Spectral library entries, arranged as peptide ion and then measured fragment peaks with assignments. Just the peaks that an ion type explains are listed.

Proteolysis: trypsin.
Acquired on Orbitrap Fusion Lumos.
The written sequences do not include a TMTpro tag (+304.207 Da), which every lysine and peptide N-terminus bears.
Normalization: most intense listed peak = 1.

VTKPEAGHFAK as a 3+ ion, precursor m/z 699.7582
305.2141; 0.390 (tag ion)
376.2873; 0.280 (a1)
403.7464; 0.121 (y4 2+)
404.2823; 0.711 (b1)
451.3192; 0.701 (y1)
469.3190; 0.646 (b3 2+)
505.3302; 0.246 (b2)
522.3561; 1.000 (y2)
534.3564; 0.074 (int(TK))
580.8239; 0.212 (y8 2+)
582.3666; 0.422 (b5 2+)
617.8856; 0.220 (b6 2+)
639.2887; 0.108 (int(PEAGHF))
646.3975; 0.284 (b7 2+)
646.8975; 0.293 (b7 2+ 13C)
669.4246; 0.945 (y3)
694.0902; 0.190 (precursor-NH3 3+)
714.9257; 0.765 (b8 2+)
788.4615; 0.376 (b9 2+)
806.4805; 0.228 (y4)
823.9807; 0.182 (b10 2+)
824.4811; 0.231 (b10 2+ 13C)
847.4970; 0.235 (y10 2+)
847.9954; 0.399 (y10 2+ 13C)
863.5054; 0.346 (y5)
934.5486; 0.625 (y6)
1160.6367; 0.954 (y8)
1163.7266; 0.085 (b5)
1291.7881; 0.082 (b7)
Confidence: 99%

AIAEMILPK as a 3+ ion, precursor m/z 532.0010
274.6897; 0.312 (y2 2+)
305.2144; 0.042 (tag ion)
348.2555; 0.018 (a1)
376.2515; 0.109 (b1)
451.3187; 0.271 (y1)
461.3385; 0.017 (a2)
489.3349; 0.161 (b2)
548.3719; 1.000 (y2)
560.3711; 0.159 (b3)
661.4537; 0.056 (y3)
689.4140; 0.926 (b4)
792.4606; 0.060 (a5)
820.4542; 0.675 (b5)
905.5483; 0.025 (a6)
933.5381; 0.143 (b6)
Confidence: 99%

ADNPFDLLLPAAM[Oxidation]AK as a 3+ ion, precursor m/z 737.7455
169.0965; 0.052 (int(PA))
183.1486; 0.048 (int(LP-CO))
211.1434; 0.036 (int(LP))
240.1331; 0.061 (int(PAA))
305.2135; 0.072 (tag ion)
360.1537; 0.520 (int(PFD))
387.1687; 0.052 (int(PAAM[Oxidation]))
451.3185; 0.187 (y1)
454.7619; 0.334 (y6 2+)
491.2773; 0.127 (b2)
522.3547; 0.239 (y2)
605.3195; 1.000 (b3)
605.3900; 0.088 (y3-CH4SO)
652.3655; 0.036 (y3-NH3)
669.3907; 0.111 (y3)
676.4301; 0.100 (y4-CH4SO)
740.4279; 0.098 (y4)
747.4665; 0.047 (y5-CH4SO)
811.4623; 0.036 (y5)
844.5173; 0.451 (y6-CH4SO)
849.4427; 0.030 (b5)
908.5161; 0.392 (y6)
957.5996; 0.034 (y7-CH4SO)
964.4654; 0.644 (b6)
1021.5945; 0.033 (y7)
1077.5488; 0.233 (b7)
1190.6335; 0.109 (b8)
1303.7180; 0.030 (b9)
Confidence: 99%

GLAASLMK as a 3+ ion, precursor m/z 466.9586
173.1279; 0.069 (int(SL-CO))
201.1228; 0.021 (int(SL))
291.6835; 0.030 (y2 2+)
305.2141; 0.061 (tag ion)
362.2352; 0.124 (b1)
447.3245; 0.079 (a2)
451.3192; 1.000 (y1)
475.3193; 0.474 (b2)
518.3619; 0.039 (a3)
546.3561; 0.700 (b3)
582.3596; 0.890 (y2)
589.3993; 0.039 (a4)
617.3931; 0.478 (b4)
676.4297; 0.080 (a5)
686.4143; 0.661 (b5-H2O)
695.4436; 0.056 (y3)
704.4249; 0.526 (b5)
782.4776; 0.029 (y4)
789.5145; 0.017 (a6)
799.4995; 0.047 (b6-H2O)
817.5099; 0.056 (b6)
Confidence: 99%